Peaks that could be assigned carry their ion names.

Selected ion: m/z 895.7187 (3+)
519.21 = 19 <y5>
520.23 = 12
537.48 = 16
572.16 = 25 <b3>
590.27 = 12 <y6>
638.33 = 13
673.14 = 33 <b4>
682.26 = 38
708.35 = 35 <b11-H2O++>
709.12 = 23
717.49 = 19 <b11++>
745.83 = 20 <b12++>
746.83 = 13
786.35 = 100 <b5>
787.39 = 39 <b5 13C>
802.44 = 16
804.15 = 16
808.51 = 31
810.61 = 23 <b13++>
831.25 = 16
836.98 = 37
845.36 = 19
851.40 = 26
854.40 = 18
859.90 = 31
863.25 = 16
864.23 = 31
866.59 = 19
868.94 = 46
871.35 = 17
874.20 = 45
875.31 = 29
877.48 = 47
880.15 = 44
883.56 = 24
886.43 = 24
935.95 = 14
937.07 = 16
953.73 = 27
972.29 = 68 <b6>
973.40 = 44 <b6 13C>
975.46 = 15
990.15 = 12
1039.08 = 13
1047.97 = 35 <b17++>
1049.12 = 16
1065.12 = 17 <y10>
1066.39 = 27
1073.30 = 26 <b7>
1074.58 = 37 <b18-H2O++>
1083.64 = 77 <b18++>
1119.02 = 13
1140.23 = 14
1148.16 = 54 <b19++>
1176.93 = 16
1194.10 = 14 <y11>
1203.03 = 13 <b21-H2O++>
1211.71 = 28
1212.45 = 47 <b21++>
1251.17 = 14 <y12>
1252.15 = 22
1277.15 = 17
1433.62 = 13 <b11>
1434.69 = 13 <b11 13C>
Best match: (tmt)-DNLTLWTSDSAGEEC(cam)DAAEGAEN isolated at M+1
ID confidence: 20%
Close rivals: (tmt)-DNLTLWTSDSAGEEC(cam)DAAEGAEN(deam) (20%); (tmt)-DN(deam)LTLWTSDSAGEEC(cam)DAAEGAEN (15%)
Precursor neutral mass: 2684.134 Da (M+1 peak)

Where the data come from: Sample: Homo sapiens. Proteins were subjected to digestion with trypsin. MS instrument: Orbitrap Fusion | fragmentation: CID. Low-resolution MS/MS; allow 0.5 m/z on fragment masses.